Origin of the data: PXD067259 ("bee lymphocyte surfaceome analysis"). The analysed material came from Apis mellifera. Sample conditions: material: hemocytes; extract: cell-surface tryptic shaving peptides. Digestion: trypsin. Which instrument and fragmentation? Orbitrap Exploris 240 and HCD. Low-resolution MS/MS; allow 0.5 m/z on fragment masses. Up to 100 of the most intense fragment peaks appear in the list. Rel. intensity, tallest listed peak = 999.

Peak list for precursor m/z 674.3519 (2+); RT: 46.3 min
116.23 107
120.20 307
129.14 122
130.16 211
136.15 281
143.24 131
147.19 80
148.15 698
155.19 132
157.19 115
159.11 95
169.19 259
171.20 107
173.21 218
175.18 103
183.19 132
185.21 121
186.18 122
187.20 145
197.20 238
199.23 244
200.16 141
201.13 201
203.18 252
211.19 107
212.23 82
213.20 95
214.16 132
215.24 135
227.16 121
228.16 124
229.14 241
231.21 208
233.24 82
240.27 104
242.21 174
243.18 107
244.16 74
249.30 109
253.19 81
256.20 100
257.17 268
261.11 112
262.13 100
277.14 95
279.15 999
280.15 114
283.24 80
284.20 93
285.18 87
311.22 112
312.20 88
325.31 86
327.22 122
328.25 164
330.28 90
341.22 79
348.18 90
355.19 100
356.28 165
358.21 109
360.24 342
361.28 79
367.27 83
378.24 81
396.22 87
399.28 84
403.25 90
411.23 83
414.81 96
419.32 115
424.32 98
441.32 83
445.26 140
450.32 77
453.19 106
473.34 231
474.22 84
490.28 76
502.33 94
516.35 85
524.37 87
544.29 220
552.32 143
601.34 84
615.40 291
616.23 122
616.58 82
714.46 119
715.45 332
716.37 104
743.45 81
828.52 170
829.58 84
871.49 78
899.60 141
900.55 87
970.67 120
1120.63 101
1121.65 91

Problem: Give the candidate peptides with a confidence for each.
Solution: VGAGAPVYLAAVME
Match confidence: almost certain
Could also be: none

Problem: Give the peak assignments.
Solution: 129.14: a2, 136.15: imm. Y, 148.15: y1, 157.19: b2, 228.16: b3, 257.17: a4, 261.11: y2-H2O, 279.15: y2, 285.18: b4, 328.25: a5, 356.28: b5, 360.24: y3-H2O, 361.28: y3-H2O 13C, 378.24: y3, 502.33: y5-H2O, 552.32: b7, 615.40: y6-H2O, 616.23: y6-H2O 13C, 715.45: b8, 716.37: b8 13C, 828.52: b9, 829.58: b9 13C, 871.49: a10, 899.60: b10, 900.55: b10 13C, 970.67: b11, 1120.63: y11

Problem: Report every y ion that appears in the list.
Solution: y1, y2, y3 and y11.

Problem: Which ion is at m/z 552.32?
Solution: Peak m/z 552.32 -> b7: the first 7 residues (VGAGAPV), charge 1+.

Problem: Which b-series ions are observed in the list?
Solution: b2, b3, b4, b5, b7, b8, b9, b10 and b11.